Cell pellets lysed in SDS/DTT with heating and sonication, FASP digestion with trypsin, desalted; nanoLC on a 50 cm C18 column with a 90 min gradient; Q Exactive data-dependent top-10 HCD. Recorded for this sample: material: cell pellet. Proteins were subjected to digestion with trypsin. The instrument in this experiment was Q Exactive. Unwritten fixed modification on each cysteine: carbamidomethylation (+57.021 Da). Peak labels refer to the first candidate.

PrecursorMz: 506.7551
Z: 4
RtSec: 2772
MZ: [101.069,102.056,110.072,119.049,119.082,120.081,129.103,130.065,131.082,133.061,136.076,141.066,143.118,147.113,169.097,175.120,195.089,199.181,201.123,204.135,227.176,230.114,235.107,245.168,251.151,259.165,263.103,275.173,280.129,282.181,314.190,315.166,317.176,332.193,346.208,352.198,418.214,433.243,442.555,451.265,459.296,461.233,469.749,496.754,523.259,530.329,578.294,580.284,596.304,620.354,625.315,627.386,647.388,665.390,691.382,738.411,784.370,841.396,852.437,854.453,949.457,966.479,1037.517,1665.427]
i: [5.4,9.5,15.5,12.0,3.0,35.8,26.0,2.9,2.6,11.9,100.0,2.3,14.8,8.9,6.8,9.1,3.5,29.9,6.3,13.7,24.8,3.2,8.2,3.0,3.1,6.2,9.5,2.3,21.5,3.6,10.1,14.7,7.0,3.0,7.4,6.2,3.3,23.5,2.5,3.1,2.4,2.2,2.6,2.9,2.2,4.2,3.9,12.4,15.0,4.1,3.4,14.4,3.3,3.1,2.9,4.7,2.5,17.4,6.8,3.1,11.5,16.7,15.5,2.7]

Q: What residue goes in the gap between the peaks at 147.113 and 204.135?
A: A residue mass of 57.021, that of glycine (G), matches the observed gap of 57.022.

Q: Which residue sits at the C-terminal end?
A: Lysine, written K.

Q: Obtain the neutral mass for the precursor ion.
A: Neutral mass: 2022.991 Da; formula: (m/z − 1.00728) × 4.

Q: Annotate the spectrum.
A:
| m/z | ion |
|---|---|
| 147.113 | y1 |
| 204.135 | y2 |
| 332.193 | y3 |
| 433.243 | y4 |
| 596.304 | y5 |
| 625.315 | b5 |
| 852.437 | b7 |
| 966.479 | b8 |
| 1037.517 | b9 |
| 129.103 | y1-H2O |
| 315.166 | y3-NH3 |
| 578.294 | y5-H2O |
| 691.382 | y6-H2O |
| 418.214 | b7-NH3²⁺ |
| 949.457 | b8-NH3 |
| 230.114 | TQ internal |
| 235.107 | AY internal |
| 251.151 | HL internal |
| 101.069 | imm Q |
| 102.056 | imm E |
| 110.072 | imm H |
| 136.076 | imm Y |

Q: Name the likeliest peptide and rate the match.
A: KMEVHLNNAYDLYTQGK (high)
Likely interfering peptide: TLHVLTVEPALAQK, 3+, precursor 507.30. Ions: y2 275.173, y3 346.208, b3 352.198, b4 451.265, y4 459.296, y5 530.329, y6 627.386